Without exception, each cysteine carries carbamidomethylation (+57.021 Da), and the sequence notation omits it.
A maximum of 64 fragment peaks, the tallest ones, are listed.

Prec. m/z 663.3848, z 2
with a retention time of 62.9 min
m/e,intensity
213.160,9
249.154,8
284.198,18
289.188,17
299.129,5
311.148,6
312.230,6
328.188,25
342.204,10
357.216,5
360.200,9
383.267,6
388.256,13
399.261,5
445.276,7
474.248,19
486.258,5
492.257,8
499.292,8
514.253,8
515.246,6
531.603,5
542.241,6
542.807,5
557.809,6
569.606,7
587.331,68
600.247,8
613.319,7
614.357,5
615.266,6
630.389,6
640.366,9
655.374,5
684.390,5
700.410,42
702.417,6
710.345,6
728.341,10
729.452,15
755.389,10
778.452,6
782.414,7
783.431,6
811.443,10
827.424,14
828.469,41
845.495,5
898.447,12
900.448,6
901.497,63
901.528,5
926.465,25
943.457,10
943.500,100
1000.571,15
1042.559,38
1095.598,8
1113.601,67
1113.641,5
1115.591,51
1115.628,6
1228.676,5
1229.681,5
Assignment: LVAVDQLLNNAR
Match confidence: 75%
Identified fragments: {"213.160": "b2+", "284.198": "b3+", "360.200": "y3+", "383.267": "b4+", "474.248": "y4+", "587.331": "y5+", "700.410": "y6+", "811.443": "y7-NH3+", "828.469": "y7+", "926.465": "y8-NH3+", "943.500": "y8+", "1042.559": "y9+", "1095.598": "y10-H2O+", "1113.601": "y10+"}

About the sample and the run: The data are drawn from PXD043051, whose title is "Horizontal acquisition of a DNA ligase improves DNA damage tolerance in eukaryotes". In terms of species, the sample is from Adineta vaga. For digestion, trypsin was used. Spectrometer: timsTOF Pro.